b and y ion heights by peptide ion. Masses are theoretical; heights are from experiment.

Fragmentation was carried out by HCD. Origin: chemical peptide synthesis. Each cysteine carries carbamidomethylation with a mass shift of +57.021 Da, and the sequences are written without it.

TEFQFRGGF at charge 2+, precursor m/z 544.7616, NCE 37
* 166.086 -> 14 <y1>
* 223.108 -> 2 <y2>
* 231.098 -> 42 <b2>
* 378.166 -> 1 <b3>
* 436.230 -> 13 <y4>
* 583.299 -> 50 <y5>
* 711.357 -> 56 <y6>
* 858.426 -> 100 <y7>
* 987.468 -> 6 <y8>

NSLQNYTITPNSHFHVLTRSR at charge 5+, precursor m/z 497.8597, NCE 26
* 175.119 -> 1 <y1>
* 202.082 -> 7 <b2>
* 315.166 -> 5 <b3>
* 316.696 -> 1 <y5++>
* 366.230 -> 1 <y6++>
* 413.895 -> 1 <y10+++>
* 434.759 -> 2 <y7++>
* 443.225 -> 5 <b4>
* 451.909 -> 4 <y11+++>
* 484.260 -> 100 <y12+++>
* 508.293 -> 4 <y8++>
* 517.943 -> 73 <y13+++>
* 555.638 -> 12 <y14+++>
* 557.268 -> 18 <b5>
* 576.823 -> 3 <y9++>
* 589.320 -> 14 <y15+++>
* 620.339 -> 7 <y10++>
* 643.674 -> 1 <y16+++>
* 677.360 -> 7 <y11++>
* 720.331 -> 5 <b6>
* 725.887 -> 51 <y12++>
* 776.411 -> 26 <y13++>
* 821.379 -> 2 <b7>
* 832.953 -> 2 <y14++>
* 883.476 -> 1 <y15++>

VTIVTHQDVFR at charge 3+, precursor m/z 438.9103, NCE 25
* 175.119 -> 4 <y1>
* 201.123 -> 27 <b2>
* 314.207 -> 4 <b3>
* 322.187 -> 3 <y2>
* 401.204 -> 25 <y6++>
* 421.256 -> 6 <y3>
* 451.728 -> 47 <y7++>
* 501.262 -> 56 <y8++>
* 536.283 -> 7 <y4>
* 557.804 -> 100 <y9++>
* 608.328 -> 85 <y10++>
* 664.341 -> 15 <y5>
* 801.400 -> 11 <y6>
* 894.468 -> 1 <b8>
* 902.448 -> 18 <y7>
* 1001.516 -> 5 <y8>

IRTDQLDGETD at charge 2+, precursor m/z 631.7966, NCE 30
* 134.045 -> 20 <y1>
* 235.092 -> 100 <y2>
* 270.192 -> 11 <b2>
* 364.135 -> 4 <y3>
* 364.208 -> 2 <b6++>
* 371.240 -> 4 <b3>
* 450.233 -> 3 <b8++>
* 486.267 -> 28 <b4>
* 514.754 -> 8 <b9++>
* 536.183 -> 14 <y5>
* 565.278 -> 13 <b10++>
* 614.326 -> 44 <b5>
* 649.268 -> 7 <y6>
* 727.410 -> 82 <b6>
* 842.437 -> 37 <b7>
* 899.458 -> 44 <b8>
* 1028.501 -> 92 <b9>
* 1129.548 -> 5 <b10>

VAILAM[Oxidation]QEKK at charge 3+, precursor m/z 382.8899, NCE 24
* 147.113 -> 11 <y1>
* 171.113 -> 31 <b2>
* 275.208 -> 4 <y2>
* 284.197 -> 5 <b3>
* 375.694 -> 20 <y6++>
* 432.236 -> 56 <y7++>
* 488.778 -> 100 <y8++>
* 524.297 -> 94 <y9++>
* 679.344 -> 3 <y5>
* 750.381 -> 19 <y6>
* 863.466 -> 11 <y7>

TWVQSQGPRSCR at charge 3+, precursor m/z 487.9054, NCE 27
* 175.119 -> 1 <y1>
* 288.134 -> 15 <b2>
* 338.171 -> 1 <y5++>
* 366.682 -> 1 <y6++>
* 387.203 -> 1 <b3>
* 422.182 -> 1 <y3>
* 430.711 -> 1 <y7++>
* 474.227 -> 7 <y8++>
* 515.261 -> 1 <b4>
* 538.257 -> 28 <y9++>
* 587.791 -> 100 <y10++>
* 644.299 -> 1 <b11++>
* 675.336 -> 1 <y5>
* 680.831 -> 4 <y11++>

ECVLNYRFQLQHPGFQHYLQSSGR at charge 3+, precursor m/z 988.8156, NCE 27
* 290.081 -> 10 <b2>
* 389.149 -> 8 <b3>
* 406.204 -> 6 <y4>
* 474.238 -> 5 <y8++>
* 534.263 -> 9 <y5>
* 647.347 -> 12 <y6>
* 688.839 -> 100 <y12++>
* 757.368 -> 15 <y13++>
* 794.888 -> 24 <b12++>
* 810.410 -> 13 <y7>
* 843.414 -> 6 <b13++>
* 945.459 -> 7 <b15++>
* 947.469 -> 21 <y8>
* 1009.489 -> 10 <b16++>
* 1075.528 -> 10 <y9>
* 1078.018 -> 9 <b17++>
* 1279.618 -> 10 <y11>
* 1323.637 -> 8 <b21++>
* 1323.651 -> 8 <b10>
* 1376.671 -> 50 <y12>
* 1451.710 -> 20 <b11>
* 1588.769 -> 26 <b12>

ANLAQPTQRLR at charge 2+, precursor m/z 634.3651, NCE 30
* 175.119 -> 72 <y1>
* 186.087 -> 97 <b2>
* 288.203 -> 9 <y2>
* 299.171 -> 100 <b3>
* 370.208 -> 72 <b4>
* 385.735 -> 32 <y6++>
* 449.764 -> 11 <y7++>
* 485.283 -> 12 <y8++>
* 498.267 -> 25 <b5>
* 541.825 -> 28 <y9++>
* 598.847 -> 15 <y10++>
* 770.463 -> 93 <y6>
* 898.522 -> 14 <y7>
* 980.527 -> 11 <b9>
* 1093.611 -> 36 <b10>

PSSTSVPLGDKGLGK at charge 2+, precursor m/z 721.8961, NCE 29
* 147.113 -> 1 <y1>
* 185.092 -> 7 <b2>
* 204.134 -> 4 <y2>
* 272.124 -> 4 <b3>
* 317.218 -> 1 <y3>
* 373.172 -> 7 <b4>
* 374.240 -> 4 <y4>
* 442.764 -> 2 <y9++>
* 460.204 -> 7 <b5>
* 502.335 -> 9 <y5>
* 535.814 -> 1 <y11++>
* 559.272 -> 9 <b6>
* 617.362 -> 1 <y6>
* 629.854 -> 4 <y13++>
* 673.370 -> 5 <y14++>
* 674.383 -> 7 <y7>
* 787.467 -> 2 <y8>
* 884.520 -> 100 <y9>
* 941.457 -> 2 <b10>
* 983.588 -> 8 <y10>
* 1069.552 -> 1 <b11>
* 1070.620 -> 9 <y11>
* 1171.668 -> 4 <y12>
* 1239.658 -> 2 <b13>
* 1258.700 -> 6 <y13>
* 1345.732 -> 5 <y14>

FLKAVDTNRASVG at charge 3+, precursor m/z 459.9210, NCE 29
* 175.108 -> 14 <y2>
* 261.160 -> 17 <b2>
* 280.184 -> 1 <b5++>
* 337.697 -> 6 <b6++>
* 352.688 -> 1 <y7++>
* 388.221 -> 1 <b7++>
* 389.255 -> 5 <b3>
* 459.736 -> 2 <y9++>
* 460.292 -> 19 <b4>
* 489.278 -> 5 <y5>
* 523.293 -> 9 <b9++>
* 558.812 -> 21 <b10++>
* 559.302 -> 18 <y11++>
* 602.328 -> 100 <b11++>
* 603.321 -> 23 <y6>
* 615.844 -> 4 <y12++>
* 651.862 -> 7 <b12++>
* 674.387 -> 9 <b6>
* 704.369 -> 10 <y7>
* 819.396 -> 5 <y8>
* 918.464 -> 1 <y9>
* 989.501 -> 4 <y10>
* 1203.648 -> 2 <b11>